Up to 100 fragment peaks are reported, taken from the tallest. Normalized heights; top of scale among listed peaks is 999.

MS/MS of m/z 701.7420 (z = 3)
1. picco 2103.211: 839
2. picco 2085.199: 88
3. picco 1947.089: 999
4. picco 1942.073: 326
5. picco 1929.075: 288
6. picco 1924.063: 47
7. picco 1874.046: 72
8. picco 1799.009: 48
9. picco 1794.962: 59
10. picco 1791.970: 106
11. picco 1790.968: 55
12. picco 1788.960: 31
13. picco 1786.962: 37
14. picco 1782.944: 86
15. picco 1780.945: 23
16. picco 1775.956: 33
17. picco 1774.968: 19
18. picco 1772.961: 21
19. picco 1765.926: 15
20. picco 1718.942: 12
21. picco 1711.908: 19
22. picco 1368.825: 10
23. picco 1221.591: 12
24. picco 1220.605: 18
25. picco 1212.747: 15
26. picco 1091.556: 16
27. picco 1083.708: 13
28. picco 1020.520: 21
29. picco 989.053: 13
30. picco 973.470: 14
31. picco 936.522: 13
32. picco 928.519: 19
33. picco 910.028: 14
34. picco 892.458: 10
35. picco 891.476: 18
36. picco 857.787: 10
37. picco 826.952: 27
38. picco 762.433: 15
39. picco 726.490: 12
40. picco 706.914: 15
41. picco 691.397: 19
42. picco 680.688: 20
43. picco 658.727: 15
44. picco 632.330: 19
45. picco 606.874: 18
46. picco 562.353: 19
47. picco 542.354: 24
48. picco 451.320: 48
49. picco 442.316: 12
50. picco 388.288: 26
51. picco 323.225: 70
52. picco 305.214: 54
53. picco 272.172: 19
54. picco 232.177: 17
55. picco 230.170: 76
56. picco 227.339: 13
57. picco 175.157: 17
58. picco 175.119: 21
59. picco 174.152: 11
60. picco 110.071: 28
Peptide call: EK[TMTpro]EAEEAEK[TMTpro]K[TMTpro], strong
PTMs: a TMTpro tag on K2, a TMTpro tag on K9 and a TMTpro tag on K10
Chemical formula: C73[13C]21H158N16[15N]6O30
Theoretical neutral mass: 2102.2041 Da
Source protein: RWD domain-containing protein 1 (Rwdd1, Q99ND9)
Protein's organism: Rattus norvegicus
Residues whose order the peaks leave open: none
Peaks accounted for: 305.214 is whole tag, 442.316 is y_2²⁺, 451.320 is y_1, 542.354 is y_4²⁺, 562.353 is b_2, 606.874 is y_5²⁺, 658.727 is y_9³⁺, 691.397 is b_3, 706.914 is y_7²⁺, 762.433 is b_4, 826.952 is b_9²⁺, 891.476 is b_5, 1020.520 is b_6, 1083.708 is y_4, 1091.556 is b_7, 1212.747 is y_5, 1220.605 is b_8, 2103.211 is parent

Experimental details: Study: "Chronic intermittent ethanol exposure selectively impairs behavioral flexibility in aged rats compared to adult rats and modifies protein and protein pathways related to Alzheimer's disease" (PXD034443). Biological source: Rattus norvegicus. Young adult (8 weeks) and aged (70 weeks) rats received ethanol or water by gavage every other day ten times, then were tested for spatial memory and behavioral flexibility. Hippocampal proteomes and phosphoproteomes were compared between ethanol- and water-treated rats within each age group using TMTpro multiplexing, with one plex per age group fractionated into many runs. Cleavage enzyme: trypsin. Data acquired on Q Exactive HF.